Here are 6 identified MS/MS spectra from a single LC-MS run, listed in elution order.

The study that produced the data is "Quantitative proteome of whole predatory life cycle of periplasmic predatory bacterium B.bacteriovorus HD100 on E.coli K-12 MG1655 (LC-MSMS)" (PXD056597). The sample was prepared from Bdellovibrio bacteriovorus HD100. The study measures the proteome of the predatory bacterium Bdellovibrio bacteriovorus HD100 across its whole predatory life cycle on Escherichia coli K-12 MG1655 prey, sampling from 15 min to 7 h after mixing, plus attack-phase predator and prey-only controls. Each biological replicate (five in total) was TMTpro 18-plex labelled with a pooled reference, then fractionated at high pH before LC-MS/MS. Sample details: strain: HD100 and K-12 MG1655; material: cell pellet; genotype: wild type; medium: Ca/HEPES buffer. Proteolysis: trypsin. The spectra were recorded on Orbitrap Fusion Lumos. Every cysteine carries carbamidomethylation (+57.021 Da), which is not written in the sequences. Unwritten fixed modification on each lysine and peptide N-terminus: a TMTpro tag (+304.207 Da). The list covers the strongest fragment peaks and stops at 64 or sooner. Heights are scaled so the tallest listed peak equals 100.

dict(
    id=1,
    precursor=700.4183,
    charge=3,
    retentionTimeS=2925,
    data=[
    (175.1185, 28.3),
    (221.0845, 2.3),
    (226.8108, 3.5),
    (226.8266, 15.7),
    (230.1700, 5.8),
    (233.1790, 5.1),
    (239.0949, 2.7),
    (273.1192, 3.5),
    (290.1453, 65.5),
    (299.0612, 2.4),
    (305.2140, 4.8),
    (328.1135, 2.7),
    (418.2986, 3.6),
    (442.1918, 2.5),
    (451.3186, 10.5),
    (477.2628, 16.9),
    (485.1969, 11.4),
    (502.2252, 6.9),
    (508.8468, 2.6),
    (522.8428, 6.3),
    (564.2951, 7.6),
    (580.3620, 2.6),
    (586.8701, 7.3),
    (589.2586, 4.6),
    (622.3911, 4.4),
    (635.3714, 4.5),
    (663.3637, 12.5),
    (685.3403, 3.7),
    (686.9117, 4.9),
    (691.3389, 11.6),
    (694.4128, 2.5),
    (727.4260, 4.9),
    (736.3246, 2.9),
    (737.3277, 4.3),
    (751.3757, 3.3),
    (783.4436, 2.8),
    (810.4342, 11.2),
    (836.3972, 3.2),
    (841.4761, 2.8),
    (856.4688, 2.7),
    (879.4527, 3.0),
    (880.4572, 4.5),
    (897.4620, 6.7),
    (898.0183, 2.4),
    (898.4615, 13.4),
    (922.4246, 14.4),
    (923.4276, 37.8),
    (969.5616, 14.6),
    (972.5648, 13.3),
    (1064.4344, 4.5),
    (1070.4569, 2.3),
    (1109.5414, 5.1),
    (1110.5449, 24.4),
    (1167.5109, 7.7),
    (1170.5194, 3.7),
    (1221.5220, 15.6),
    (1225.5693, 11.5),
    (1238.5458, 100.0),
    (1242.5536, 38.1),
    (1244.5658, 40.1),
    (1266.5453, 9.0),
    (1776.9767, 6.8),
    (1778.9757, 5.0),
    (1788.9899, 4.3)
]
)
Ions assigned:
m/z 451.3186: y1
m/z 580.3620: y2
m/z 727.4260: y3
m/z 856.4688: y4
m/z 841.4761: y9++
m/z 418.2986: b1
m/z 522.8428: b4++
m/z 586.8701: b5++
m/z 622.3911: b6++
m/z 686.9117: b7++
m/z 694.4128: p-H2O+++
m/z 305.2140: intact tag
Best candidate: LKGHQAEFEK
ID confidence: 0.90
Probable co-eluting peptide: GDSVFSPDDR (2+, m/z 699.84): y1 175.1185, y2 290.1453, b2 477.2628, y4 502.2252, b3 564.2951, y5 589.2586, b4 663.3637, y6 736.3246, b5 810.4342, b6 897.4620, y8 922.4246, b8 1109.5414

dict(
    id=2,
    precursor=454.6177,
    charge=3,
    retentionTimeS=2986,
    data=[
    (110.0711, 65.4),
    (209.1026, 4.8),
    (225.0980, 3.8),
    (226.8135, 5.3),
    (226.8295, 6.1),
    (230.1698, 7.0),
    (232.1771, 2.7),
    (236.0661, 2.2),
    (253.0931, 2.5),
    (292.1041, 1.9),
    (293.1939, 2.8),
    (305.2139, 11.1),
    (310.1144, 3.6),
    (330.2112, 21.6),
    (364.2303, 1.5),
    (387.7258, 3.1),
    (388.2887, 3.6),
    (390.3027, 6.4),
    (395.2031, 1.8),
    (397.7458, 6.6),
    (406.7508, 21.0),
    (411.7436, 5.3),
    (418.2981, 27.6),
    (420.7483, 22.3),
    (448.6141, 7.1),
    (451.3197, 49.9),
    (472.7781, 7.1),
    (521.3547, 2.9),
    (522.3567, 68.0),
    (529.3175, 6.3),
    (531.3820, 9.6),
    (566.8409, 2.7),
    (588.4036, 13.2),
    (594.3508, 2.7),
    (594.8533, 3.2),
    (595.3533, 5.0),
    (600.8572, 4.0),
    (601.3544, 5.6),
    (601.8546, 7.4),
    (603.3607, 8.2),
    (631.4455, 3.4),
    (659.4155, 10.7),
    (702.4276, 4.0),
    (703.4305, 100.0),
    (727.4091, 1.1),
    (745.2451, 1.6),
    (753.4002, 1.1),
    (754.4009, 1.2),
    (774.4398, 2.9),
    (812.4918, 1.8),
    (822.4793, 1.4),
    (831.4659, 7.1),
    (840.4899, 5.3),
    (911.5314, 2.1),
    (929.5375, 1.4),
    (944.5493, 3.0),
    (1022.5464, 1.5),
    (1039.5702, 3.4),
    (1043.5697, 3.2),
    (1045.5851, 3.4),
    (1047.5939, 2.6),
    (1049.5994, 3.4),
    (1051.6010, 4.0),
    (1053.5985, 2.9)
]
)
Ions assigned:
m/z 451.3197: y1
m/z 522.3567: y2
m/z 659.4155: y3
m/z 330.2112: y3++
m/z 774.4398: y4
m/z 387.7258: y4++
m/z 831.4659: y5
m/z 944.5493: y6
m/z 472.7781: y6++
m/z 418.2981: b1
m/z 531.3820: b2
m/z 588.4036: b3
m/z 703.4305: b4
m/z 840.4899: b5
m/z 420.7483: b5++
m/z 911.5314: b6
m/z 822.4793: b5-H2O
m/z 411.7436: b5-H2O++
m/z 390.3027: a1
m/z 812.4918: a5
m/z 448.6141: p-H2O+++
m/z 209.1026: int. HA
m/z 225.0980: int. DH-CO
m/z 253.0931: int. DH
m/z 310.1144: int. GDH
m/z 110.0711: immonium H
m/z 305.2139: intact tag
Best candidate: LLGDHAK
ID confidence: 0.99

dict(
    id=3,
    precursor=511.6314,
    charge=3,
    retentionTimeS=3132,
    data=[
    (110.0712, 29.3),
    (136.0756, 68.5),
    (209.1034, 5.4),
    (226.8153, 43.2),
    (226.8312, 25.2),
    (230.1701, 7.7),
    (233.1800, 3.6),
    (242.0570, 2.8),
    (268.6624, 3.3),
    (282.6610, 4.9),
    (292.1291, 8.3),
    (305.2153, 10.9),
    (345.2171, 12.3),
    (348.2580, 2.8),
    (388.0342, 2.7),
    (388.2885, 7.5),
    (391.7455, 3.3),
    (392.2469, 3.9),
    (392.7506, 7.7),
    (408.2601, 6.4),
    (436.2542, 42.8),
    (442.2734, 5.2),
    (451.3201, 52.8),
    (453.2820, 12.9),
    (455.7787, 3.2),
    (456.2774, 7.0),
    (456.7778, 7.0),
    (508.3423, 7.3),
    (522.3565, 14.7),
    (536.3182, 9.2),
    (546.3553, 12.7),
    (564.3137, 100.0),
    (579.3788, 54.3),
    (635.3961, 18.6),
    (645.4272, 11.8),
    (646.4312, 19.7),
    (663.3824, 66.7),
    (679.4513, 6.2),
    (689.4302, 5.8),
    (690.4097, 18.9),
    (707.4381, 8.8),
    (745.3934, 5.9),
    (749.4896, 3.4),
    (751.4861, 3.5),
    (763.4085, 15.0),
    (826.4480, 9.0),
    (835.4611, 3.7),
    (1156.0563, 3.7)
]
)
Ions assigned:
m/z 451.3201: y1
m/z 522.3565: y2
m/z 579.3788: y3
m/z 707.4381: y4
m/z 436.2542: b1
m/z 564.3137: b2
m/z 663.3824: b3
m/z 826.4480: b4
m/z 689.4302: y4-H2O
m/z 690.4097: y4-NH3
m/z 408.2601: a1
m/z 536.3182: a2
m/z 292.1291: int. YQ
m/z 136.0756: immonium Y
m/z 305.2153: intact tag
Best candidate: MQVYQGAK
ID confidence: 0.99

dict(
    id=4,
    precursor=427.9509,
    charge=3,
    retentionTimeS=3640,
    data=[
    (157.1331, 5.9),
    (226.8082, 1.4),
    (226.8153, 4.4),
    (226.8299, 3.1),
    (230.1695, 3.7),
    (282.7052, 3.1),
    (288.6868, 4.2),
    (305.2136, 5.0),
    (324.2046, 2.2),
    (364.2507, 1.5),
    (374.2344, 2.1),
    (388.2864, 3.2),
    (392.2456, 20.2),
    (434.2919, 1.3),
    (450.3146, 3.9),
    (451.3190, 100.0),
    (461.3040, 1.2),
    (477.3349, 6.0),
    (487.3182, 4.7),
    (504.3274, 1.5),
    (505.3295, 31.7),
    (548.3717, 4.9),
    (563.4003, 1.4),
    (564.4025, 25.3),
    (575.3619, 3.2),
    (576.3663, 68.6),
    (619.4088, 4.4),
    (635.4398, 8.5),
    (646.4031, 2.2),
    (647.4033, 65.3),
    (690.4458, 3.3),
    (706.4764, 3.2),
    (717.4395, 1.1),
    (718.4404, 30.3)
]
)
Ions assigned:
m/z 451.3190: y1
m/z 564.4025: y2
m/z 282.7052: y2++
m/z 635.4398: y3
m/z 706.4764: y4
m/z 392.2456: b1
m/z 505.3295: b2
m/z 576.3663: b3
m/z 647.4033: b4
m/z 718.4404: b5
m/z 434.2919: y1-NH3
m/z 487.3182: b2-H2O
m/z 364.2507: a1
m/z 477.3349: a2
m/z 548.3717: a3
m/z 619.4088: a4
m/z 690.4458: a5
m/z 305.2136: intact tag
Best candidate: SIAAAIK
ID confidence: 0.99

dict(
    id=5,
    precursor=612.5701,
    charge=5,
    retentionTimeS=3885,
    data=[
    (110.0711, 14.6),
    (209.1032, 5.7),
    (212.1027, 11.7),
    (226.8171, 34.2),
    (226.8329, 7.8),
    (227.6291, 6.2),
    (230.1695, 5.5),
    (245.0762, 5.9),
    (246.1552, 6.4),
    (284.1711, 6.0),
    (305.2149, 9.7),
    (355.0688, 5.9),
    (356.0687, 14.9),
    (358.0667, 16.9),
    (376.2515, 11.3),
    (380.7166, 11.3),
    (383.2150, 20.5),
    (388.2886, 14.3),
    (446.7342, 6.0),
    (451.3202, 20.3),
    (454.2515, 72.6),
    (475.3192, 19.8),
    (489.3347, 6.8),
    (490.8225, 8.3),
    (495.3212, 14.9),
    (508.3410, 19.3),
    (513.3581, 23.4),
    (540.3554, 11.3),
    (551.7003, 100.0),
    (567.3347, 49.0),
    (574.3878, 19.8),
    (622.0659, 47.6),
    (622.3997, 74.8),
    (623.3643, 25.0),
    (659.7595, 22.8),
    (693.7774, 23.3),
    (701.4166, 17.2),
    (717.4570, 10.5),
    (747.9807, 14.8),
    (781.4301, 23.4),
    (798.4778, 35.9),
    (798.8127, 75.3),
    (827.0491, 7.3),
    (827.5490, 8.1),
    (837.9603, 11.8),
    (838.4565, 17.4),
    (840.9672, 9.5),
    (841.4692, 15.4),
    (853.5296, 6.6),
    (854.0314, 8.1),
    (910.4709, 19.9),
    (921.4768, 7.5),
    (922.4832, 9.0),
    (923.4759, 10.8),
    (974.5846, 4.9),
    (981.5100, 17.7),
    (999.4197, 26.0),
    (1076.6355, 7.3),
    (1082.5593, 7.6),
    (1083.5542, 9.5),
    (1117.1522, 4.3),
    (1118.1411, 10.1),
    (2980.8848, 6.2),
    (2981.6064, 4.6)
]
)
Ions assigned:
m/z 246.1552: y2
m/z 383.2150: y3
m/z 454.2515: y4
m/z 227.6291: y4++
m/z 567.3347: y5
m/z 284.1711: y5++
m/z 781.4301: y7
m/z 910.4709: y8
m/z 981.5100: y9
m/z 1082.5593: y10
m/z 376.2515: b1
m/z 475.3192: b2
m/z 574.3878: b3
m/z 513.3581: b6+++
m/z 827.0491: b7++
m/z 551.7003: b7+++
m/z 622.0659: b9+++
m/z 659.7595: b10+++
m/z 798.4778: b14+++
m/z 446.7342: y8-H2O++
m/z 209.1032: int. AH
m/z 212.1027: int. PN
m/z 245.0762: int. ED
m/z 110.0711: immonium H
m/z 305.2149: intact tag
m/z 622.3997: b9+++ isotope
m/z 798.8127: b14+++ isotope
m/z 827.5490: b7++ isotope
m/z 1083.5542: y10 isotope
Best candidate: AVVVKKDPNLTAEDVIAHAR
ID confidence: 0.99

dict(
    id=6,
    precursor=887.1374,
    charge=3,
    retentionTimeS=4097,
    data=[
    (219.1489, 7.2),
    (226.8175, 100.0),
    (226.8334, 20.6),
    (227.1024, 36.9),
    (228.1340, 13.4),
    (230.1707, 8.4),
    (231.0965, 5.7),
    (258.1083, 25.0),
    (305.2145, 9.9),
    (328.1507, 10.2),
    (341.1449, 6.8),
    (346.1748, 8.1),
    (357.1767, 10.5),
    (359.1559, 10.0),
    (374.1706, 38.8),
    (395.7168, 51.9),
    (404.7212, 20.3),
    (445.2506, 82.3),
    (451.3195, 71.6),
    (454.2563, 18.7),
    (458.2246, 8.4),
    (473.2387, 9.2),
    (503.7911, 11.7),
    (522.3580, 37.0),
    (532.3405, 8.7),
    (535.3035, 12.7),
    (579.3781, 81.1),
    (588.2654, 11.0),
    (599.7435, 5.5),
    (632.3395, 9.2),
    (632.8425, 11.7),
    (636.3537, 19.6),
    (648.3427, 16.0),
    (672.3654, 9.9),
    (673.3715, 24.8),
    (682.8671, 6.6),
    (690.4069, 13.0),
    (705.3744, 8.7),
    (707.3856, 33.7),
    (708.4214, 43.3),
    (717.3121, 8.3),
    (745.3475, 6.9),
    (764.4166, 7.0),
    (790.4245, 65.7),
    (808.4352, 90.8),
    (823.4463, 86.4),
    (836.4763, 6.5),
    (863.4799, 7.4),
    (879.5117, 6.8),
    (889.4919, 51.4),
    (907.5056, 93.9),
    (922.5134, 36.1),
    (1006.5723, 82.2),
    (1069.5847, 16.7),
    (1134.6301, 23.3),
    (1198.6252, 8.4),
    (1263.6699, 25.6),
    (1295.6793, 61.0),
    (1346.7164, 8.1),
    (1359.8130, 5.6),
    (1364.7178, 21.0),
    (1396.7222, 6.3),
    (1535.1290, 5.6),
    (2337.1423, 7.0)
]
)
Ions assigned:
m/z 451.3195: y1
m/z 522.3580: y2
m/z 579.3781: y3
m/z 708.4214: y4
m/z 823.4463: y5
m/z 922.5134: y6
m/z 1069.5847: y7
m/z 1198.6252: y8
m/z 1295.6793: y9
m/z 648.3427: y9++
m/z 1396.7222: y10
m/z 535.3035: b2
m/z 636.3537: b3
m/z 707.3856: b4
m/z 808.4352: b5
m/z 907.5056: b6
m/z 1006.5723: b7
m/z 1134.6301: b8
m/z 1263.6699: b9
m/z 1364.7178: b10
m/z 690.4069: y4-H2O
m/z 790.4245: b5-H2O
m/z 889.4919: b6-H2O
m/z 1346.7164: b10-H2O
m/z 879.5117: a6
m/z 227.1024: int. PE
m/z 228.1340: int. VQ
m/z 231.0965: int. ET
m/z 258.1083: int. QE
m/z 328.1507: int. ETP
m/z 341.1449: int. QET-H2O
m/z 357.1767: int. VQE
m/z 359.1559: int. QET
m/z 374.1706: int. PEF
m/z 458.2246: int. VQET
m/z 473.2387: int. PEFV
m/z 588.2654: int. PEFVD
m/z 717.3121: int. PEFVDE
m/z 305.2145: intact tag
Best candidate: TETATVVQETPEFVDEGAK
ID confidence: 0.99